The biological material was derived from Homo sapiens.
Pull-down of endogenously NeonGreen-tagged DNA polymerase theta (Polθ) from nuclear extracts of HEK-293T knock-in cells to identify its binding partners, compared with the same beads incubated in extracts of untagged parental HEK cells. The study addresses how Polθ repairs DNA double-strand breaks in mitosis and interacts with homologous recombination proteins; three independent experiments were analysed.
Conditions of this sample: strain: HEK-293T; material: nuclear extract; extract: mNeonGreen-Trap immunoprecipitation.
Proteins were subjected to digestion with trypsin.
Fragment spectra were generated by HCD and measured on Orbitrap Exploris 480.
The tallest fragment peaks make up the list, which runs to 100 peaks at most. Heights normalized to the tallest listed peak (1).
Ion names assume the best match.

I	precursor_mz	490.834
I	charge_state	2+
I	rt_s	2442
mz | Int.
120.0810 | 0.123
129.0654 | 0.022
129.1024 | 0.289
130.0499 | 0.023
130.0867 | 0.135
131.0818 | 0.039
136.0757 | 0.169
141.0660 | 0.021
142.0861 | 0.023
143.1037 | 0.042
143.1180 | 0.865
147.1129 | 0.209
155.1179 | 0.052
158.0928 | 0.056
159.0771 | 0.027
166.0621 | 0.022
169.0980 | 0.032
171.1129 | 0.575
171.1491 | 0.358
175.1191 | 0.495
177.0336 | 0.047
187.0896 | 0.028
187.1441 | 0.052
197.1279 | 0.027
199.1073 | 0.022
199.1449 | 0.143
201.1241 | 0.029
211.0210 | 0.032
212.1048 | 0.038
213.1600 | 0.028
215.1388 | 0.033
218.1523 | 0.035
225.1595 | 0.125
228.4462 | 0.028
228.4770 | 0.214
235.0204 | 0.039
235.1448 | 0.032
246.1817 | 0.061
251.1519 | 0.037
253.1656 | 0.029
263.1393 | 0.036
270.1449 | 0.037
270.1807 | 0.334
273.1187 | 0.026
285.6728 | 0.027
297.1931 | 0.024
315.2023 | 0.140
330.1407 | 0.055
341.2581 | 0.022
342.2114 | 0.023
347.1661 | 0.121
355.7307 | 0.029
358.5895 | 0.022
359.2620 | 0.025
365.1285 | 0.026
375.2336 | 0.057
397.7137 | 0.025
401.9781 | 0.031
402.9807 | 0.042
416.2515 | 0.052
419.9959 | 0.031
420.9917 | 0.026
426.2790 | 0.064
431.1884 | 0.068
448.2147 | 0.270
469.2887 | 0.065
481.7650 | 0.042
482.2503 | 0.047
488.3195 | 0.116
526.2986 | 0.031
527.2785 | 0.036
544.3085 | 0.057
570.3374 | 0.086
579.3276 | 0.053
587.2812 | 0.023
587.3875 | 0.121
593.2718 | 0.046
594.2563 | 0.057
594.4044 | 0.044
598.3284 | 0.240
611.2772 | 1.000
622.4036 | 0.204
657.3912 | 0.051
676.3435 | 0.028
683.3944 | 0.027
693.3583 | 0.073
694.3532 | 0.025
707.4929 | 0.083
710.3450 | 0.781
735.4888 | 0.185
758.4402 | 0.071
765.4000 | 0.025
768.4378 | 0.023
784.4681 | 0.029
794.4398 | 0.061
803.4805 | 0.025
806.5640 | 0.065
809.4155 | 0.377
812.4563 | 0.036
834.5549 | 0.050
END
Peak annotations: nothing assigned
Ranking: no peptide assigned
Part of the spectrum fits: GIVVYTGDR/2 at m/z 490.27, with b2 171.1129, y1 175.1191, b3 270.1807, y3 347.1661, y4 448.2147, y5 611.2772, y6 710.3450, y7 809.4155